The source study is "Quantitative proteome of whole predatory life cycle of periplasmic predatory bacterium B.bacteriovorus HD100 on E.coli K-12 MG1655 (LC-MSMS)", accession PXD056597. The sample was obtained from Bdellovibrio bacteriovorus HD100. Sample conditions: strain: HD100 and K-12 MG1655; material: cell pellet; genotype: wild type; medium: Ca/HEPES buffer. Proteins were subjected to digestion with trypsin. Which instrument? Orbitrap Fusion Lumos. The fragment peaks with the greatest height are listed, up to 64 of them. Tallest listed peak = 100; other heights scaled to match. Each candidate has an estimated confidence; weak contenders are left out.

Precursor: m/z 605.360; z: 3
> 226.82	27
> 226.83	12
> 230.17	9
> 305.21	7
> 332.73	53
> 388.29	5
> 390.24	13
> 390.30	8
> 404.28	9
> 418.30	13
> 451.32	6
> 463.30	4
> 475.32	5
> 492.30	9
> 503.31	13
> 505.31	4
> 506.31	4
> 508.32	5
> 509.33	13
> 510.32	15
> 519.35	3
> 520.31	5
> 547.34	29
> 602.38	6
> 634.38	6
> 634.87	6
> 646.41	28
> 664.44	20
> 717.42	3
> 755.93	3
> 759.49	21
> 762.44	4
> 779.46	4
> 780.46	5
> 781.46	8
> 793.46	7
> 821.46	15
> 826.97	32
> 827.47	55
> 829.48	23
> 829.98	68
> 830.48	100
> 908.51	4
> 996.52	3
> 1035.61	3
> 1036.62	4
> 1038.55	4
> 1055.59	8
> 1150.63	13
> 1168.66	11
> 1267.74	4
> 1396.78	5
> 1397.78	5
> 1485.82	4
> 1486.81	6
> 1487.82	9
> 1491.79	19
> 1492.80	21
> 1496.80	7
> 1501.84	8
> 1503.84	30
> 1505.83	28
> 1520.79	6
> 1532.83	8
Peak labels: 332.73 [y3^2], 547.34 [b2], 646.41 [b3], 759.49 [b4], 664.44 [y3], 418.30 [b1], 390.24 [y4^2], 1150.63 [b7], 1168.66 [y7], 1055.59 [y6], 390.30 [a1], 305.21 [whole tag], 634.38 [y8^2], 1397.78 [y9+i], 1396.78 [y9], 908.51 [y5], 779.46 [y4], 1038.55 [y6-NH3], 762.44 [y4-NH3], 1036.62 [b6+i], 1267.74 [y8], 519.35 [a2], 1035.61 [b6]
Proposed sequence: [+304.2071]-LEVLFEDGK[+304.2071]R [99%]
Modified residues: a TMTpro tag on the N-terminus and a TMTpro tag on K9
Chemical formula: C70[13C]14H138N16[15N]4O23
Theoretical neutral mass: 1813.0595 Da
Explained intensity: 30%
Protein: Uncharacterized protein (Bd0952, Q6MPA7)
Organism: Bdellovibrio bacteriovorus